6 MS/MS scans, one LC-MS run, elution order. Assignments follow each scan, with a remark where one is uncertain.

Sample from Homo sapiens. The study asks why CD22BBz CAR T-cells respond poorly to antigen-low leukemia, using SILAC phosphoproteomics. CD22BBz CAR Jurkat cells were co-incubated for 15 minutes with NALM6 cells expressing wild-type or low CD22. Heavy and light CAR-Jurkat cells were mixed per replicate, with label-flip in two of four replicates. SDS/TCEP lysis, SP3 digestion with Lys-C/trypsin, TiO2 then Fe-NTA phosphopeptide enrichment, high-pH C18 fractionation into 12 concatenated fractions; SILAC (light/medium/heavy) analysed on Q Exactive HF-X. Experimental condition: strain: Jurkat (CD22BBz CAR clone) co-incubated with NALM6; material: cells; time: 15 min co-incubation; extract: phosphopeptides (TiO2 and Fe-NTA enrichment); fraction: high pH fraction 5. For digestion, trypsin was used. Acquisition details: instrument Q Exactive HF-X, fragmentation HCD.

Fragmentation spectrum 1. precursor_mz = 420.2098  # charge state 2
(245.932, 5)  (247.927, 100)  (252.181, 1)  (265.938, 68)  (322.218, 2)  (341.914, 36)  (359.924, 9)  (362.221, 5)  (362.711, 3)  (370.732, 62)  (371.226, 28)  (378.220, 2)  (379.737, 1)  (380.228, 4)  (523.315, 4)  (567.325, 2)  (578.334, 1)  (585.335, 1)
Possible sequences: not identified
Precursor neutral mass: 838.405 Da

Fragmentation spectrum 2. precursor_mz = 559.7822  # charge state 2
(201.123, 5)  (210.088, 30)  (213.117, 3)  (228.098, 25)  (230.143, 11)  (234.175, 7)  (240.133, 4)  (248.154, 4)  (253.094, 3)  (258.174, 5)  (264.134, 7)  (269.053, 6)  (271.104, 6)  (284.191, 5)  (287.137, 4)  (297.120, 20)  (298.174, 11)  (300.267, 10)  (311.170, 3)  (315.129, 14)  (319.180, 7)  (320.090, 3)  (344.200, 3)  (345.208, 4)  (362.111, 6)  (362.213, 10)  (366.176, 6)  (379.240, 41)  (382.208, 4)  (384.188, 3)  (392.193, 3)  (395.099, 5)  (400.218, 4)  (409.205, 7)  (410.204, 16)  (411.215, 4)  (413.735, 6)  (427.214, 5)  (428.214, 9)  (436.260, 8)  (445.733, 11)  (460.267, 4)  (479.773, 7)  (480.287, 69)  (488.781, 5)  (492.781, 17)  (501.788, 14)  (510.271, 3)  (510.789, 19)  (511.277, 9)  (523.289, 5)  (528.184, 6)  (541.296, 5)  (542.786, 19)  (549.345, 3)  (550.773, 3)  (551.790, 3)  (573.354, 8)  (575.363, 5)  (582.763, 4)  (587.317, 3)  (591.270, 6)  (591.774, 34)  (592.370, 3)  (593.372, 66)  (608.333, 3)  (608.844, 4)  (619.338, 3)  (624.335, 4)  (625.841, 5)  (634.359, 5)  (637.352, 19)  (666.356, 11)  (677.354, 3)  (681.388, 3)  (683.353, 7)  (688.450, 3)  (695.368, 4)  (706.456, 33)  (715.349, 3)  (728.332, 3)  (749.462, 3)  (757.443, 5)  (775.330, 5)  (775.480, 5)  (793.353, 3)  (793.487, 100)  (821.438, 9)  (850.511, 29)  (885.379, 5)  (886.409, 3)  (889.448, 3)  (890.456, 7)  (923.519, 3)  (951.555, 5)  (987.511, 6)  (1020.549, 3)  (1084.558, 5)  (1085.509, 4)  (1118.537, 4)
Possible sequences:
1. S[Phospho]TGSLLTPTR[Label:13C(6)] (good, 95%)
Organism: Homo sapiens | Precursor neutral mass: 1117.550 Da | Order not fixed by the main ion series: P8-R10
Fragment matches:
y3 379.240
y4 480.287
y5 593.372
y6 706.456
y7 793.487
y8 850.511
y9 951.555
b2 269.053
y3-NH3 362.213
y5-H2O 575.363
y6-H2O 688.450
y7-H2O 775.480
b3-H3PO4 228.098
b4-H3PO4 315.129
b4-H2O 395.099
b5-H3PO4 428.214
b6-H3PO4 541.296
p-H3PO4 2+ 510.789
p-H2O 2+ 550.773
internal-SL 201.123

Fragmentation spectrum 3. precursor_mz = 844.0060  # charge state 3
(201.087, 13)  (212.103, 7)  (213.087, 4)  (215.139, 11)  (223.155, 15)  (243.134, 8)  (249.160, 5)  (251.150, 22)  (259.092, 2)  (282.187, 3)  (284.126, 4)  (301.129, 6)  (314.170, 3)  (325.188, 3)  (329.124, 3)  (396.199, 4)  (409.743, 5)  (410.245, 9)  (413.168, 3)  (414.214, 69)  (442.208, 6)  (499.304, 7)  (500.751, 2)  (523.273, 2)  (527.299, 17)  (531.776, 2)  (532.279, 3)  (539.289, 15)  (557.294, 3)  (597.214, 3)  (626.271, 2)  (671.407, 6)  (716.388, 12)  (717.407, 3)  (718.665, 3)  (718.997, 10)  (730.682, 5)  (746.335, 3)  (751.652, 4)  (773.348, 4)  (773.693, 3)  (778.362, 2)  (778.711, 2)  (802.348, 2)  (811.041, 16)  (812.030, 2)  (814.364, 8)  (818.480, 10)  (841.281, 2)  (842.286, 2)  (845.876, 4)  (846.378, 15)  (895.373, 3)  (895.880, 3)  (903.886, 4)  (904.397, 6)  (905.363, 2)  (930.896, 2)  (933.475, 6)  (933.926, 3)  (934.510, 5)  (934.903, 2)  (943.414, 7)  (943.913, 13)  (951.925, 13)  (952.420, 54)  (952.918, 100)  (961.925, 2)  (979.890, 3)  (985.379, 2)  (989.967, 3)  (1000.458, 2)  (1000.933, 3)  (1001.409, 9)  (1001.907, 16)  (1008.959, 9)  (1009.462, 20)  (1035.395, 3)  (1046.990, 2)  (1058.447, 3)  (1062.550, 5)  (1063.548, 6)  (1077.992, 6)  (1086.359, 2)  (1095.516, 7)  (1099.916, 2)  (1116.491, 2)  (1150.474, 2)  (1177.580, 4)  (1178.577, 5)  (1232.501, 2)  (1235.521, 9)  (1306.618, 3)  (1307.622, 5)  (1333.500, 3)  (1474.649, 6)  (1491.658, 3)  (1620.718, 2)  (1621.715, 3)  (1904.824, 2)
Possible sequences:
1. AELEEMEEVHPSDEEEEDAT[Phospho]K[Label:2H(4)] (speculative, 30%)
2. AELEEMEEVHPS[Phospho]DEEEEDATK[Label:2H(4)] (speculative, 5%)
3. none of these (fair, 65%)
Precursor neutral mass: 2528.996 Da
Fragment matches (first sequence):
y11 1333.500
y16 2+ 979.890
b2 201.087
b3 314.170
b19 2+ 1099.916
y11-H3PO4 1235.521
y15-H2O 2+ 905.363
y16-H3PO4 2+ 930.896
y17-H2O 2+ 1035.395
y19-H3PO4 2+ 1116.491

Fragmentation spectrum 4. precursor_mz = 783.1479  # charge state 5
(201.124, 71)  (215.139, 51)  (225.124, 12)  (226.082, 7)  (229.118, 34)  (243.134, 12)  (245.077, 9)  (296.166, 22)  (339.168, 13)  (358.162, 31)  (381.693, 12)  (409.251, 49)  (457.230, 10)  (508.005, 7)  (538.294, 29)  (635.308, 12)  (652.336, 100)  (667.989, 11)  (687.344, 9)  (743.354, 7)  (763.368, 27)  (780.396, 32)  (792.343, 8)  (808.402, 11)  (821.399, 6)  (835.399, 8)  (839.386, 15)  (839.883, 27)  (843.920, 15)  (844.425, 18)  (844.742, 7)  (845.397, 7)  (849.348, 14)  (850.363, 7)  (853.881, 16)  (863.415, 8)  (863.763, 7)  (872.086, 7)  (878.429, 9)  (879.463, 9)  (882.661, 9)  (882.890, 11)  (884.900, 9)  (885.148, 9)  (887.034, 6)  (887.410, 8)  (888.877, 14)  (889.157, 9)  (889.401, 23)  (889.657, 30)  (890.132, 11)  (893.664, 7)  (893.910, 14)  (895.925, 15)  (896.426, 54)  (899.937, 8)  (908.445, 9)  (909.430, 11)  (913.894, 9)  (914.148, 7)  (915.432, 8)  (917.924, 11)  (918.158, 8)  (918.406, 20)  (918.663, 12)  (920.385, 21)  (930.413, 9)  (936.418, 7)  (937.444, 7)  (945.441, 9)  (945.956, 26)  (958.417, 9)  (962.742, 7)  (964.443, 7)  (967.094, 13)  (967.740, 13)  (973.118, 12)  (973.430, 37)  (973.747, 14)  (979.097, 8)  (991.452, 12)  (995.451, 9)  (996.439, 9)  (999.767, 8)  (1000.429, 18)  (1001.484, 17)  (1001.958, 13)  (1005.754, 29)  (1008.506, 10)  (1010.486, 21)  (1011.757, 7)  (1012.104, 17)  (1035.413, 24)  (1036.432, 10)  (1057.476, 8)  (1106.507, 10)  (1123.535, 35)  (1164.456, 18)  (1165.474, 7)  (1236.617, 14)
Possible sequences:
1. ELNSNHDGADETS[Phospho]EK[Label:2H(4)]EQQEAIEHIDEVQNEIDR[Label:13C(6)] (tentative, 55%)
2. ELNSNHDGADET[Phospho]SEK[Label:2H(4)]EQQEAIEHIDEVQNEIDR[Label:13C(6)] (speculative, 20%)
3. ELNS[Phospho]NHDGADETSEK[Label:2H(4)]EQQEAIEHIDEVQNEIDR[Label:13C(6)] (speculative, 15%)
Organism: Homo sapiens | Precursor neutral mass: 3910.703 Da
Fragment matches (first sequence):
y2 296.166
y3 409.251
y4 538.294
y5 652.336
y6 780.396
y7 879.463
y8 1008.506
y9 1123.535
y10 1236.617
y11 2+ 687.344
y13 2+ 808.402
y14 2+ 843.920
y15 2+ 908.445
y20 3+ 821.399
b2 243.134
b26 3+ 1011.757
y5-NH3 635.308
y6-NH3 763.368
y6-H2O 2+ 381.693
y9-NH3 1106.507
y12-NH3 2+ 743.354
y15-NH3 2+ 899.937
b2-H2O 225.124
b3-H2O 339.168
b8-H2O 849.348
b9-H2O 920.385
b10-H2O 1035.413
b11-H2O 1164.456
a2 215.139
internal-IDE 358.162
internal-IDEV 457.230
y14 2+ iso1 844.425

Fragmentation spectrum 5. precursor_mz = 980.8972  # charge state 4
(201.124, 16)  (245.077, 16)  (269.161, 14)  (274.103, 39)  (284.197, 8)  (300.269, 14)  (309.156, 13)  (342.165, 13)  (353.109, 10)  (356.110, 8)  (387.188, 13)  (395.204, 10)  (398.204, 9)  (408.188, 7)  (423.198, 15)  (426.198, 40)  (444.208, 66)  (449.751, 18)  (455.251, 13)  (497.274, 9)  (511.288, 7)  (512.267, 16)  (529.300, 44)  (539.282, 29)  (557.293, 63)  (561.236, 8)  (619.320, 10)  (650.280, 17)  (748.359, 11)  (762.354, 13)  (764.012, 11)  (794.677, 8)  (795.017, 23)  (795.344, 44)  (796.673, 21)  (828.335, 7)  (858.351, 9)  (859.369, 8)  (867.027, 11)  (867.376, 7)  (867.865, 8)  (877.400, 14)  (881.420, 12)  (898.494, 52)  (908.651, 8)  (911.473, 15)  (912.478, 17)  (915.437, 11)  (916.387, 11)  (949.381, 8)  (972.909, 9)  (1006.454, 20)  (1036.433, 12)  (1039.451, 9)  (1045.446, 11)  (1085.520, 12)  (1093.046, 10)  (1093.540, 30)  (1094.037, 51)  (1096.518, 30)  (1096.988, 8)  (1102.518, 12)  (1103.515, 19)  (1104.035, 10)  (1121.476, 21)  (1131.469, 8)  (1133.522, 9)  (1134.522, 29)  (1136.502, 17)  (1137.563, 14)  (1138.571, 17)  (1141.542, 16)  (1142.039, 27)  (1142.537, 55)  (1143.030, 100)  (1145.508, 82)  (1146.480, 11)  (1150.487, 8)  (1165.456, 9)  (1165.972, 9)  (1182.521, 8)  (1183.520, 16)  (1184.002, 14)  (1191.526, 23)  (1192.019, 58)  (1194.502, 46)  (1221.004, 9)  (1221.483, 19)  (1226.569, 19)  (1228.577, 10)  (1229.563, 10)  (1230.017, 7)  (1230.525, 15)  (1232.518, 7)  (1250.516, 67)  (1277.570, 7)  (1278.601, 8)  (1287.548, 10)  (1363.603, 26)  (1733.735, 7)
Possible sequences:
1. DLGHPVEEEDELES[Phospho]GDQEDEDDESEDPGK[Label:2H(4)]DLDHI (good, 85%)
2. DLGHPVEEEDELESGDQEDEDDES[Phospho]EDPGK[Label:2H(4)]DLDHI (speculative, 5%)
Organism: Homo sapiens | Precursor neutral mass: 3919.560 Da | Order not fixed by the main ion series: D1-H4, P5-V6, E13-S14, G15-D16, Q17-D19, E20-D26, P27-D30, L31-D32, H33-I34
Fragment matches (first sequence):
y2 269.161
y4 497.274
y8 898.494
y8 2+ 449.751
y15 2+ 859.369
y18 2+ 1045.446
y20 2+ 1131.469
b4 423.198
b6 619.320
b7 748.359
b8 877.400
b9 1006.454
b10 1121.476
b10 2+ 561.236
b11 1250.516
b12 1363.603
y18-H2O 2+ 1036.433
y21-H3PO4 2+ 1165.972
b11-H2O 1232.518
b16-H3PO4 1733.735
a2 201.124
a4 395.204

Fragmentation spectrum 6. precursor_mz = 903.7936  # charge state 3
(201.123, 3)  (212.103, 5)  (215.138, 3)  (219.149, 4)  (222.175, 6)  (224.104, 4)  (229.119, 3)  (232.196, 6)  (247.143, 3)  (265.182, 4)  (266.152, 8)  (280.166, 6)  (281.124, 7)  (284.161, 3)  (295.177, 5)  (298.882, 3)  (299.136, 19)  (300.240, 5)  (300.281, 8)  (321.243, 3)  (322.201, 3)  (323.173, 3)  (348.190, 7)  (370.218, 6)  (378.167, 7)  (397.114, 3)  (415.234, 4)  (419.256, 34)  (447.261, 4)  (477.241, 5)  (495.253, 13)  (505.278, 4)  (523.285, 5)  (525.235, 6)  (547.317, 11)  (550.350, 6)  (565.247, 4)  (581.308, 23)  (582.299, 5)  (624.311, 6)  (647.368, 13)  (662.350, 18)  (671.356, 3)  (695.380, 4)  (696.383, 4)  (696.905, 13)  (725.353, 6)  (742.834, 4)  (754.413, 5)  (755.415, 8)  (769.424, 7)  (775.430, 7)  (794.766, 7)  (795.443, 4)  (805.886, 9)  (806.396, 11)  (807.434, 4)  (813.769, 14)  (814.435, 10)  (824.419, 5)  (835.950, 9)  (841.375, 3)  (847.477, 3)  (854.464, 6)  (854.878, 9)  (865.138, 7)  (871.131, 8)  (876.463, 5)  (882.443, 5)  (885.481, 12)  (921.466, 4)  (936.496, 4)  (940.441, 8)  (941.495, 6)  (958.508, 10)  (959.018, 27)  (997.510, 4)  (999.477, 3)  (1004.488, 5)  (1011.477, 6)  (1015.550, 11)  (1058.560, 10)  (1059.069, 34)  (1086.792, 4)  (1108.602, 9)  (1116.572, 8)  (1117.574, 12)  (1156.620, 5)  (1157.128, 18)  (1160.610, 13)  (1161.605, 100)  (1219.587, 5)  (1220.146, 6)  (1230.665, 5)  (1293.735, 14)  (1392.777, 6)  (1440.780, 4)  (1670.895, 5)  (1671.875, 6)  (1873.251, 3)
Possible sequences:
1. ATGS[Phospho]PVSIFVYDVK[Label:2H(4)]PGAEEQTQVAK[Label:2H(4)] (good, 85%)
2. AT[Phospho]GSPVSIFVYDVK[Label:2H(4)]PGAEEQTQVAK[Label:2H(4)] (speculative, 15%)
Organism: Homo sapiens | Precursor neutral mass: 2708.359 Da | Order not fixed by the main ion series: A1-S4, P15-A17, E18-Q20, T21-Q22, A24-K25
Fragment matches (first sequence):
y2 222.175
y3 321.243
y5 550.350
y8 936.496
y11 1161.605
y11 2+ 581.308
y12 1293.735
y12 2+ 647.368
y13 1392.777
y13 2+ 696.905
y14 2+ 754.413
y15 1670.895
y15 2+ 835.950
y16 2+ 885.481
y17 2+ 959.018
y18 2+ 1015.550
y19 2+ 1059.069
y20 2+ 1108.602
y21 2+ 1157.128
b4 397.114
y16-H2O 2+ 876.463
y23-H3PO4 2+ 1220.146
b3-H2O 212.103
b4-H3PO4 299.136
b6-H3PO4 495.253
b7-H3PO4 582.299
b8-H3PO4 695.380
b10-H3PO4 941.495
b12-H3PO4 1219.587
p-H3PO4 3+ 871.131
internal-SI 201.123
internal-FV-CO 219.149
internal-VK[Label:2H(4)] 232.196
internal-FV 247.143
internal-PVS-H2O 266.152
internal-PVS 284.161
internal-SIF 348.190
internal-VYD 378.167
internal-VSIF 447.261
internal-FVYD 525.235